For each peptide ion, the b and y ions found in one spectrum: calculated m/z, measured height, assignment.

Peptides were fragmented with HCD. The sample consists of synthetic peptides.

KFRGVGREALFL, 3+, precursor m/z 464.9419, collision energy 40
132.102 696 y1
279.170 199 y2
401.246 165 b7++
432.272 55 b3
465.767 486 b8++
501.286 999 b9++
557.828 742 b10++
631.362 122 b11++
632.862 96 y11++
1001.564 36 b9

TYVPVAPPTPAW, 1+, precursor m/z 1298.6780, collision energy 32
205.097 12 y1
265.118 43 b2
276.134 13 y2
364.187 21 b3
373.187 150 y3
461.239 21 b4
474.235 20 y4
571.287 45 y5
631.345 27 b6
668.340 999 y6
728.398 5 b7
739.377 46 y7
926.498 7 b9
935.499 27 y9

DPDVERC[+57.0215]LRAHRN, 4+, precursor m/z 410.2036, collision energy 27
133.061 44 y1
213.087 29 b2
328.114 12 b3
361.530 59 y8+++
404.544 104 y9+++
426.221 11 y3
437.567 214 y10+++
463.741 20 y7++
475.909 999 y11+++
502.585 140 b12+++
508.260 439 y12+++

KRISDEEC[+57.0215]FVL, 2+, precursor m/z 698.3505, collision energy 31
132.102 91 y1
231.170 320 y2
285.203 101 b2
429.719 115 b7++
485.319 68 b4
509.735 999 b8++
538.269 126 y4
583.269 935 b9++
600.346 276 b5
632.803 487 b10++
729.389 237 b6
858.432 500 b7
1018.462 339 b8
1165.531 705 b9

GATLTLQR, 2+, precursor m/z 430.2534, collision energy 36
129.066 86 b2
175.119 259 y1
230.114 172 b3
303.178 122 y2
343.198 20 b4
416.262 284 y3
517.309 999 y4
630.393 293 y5
731.441 139 y6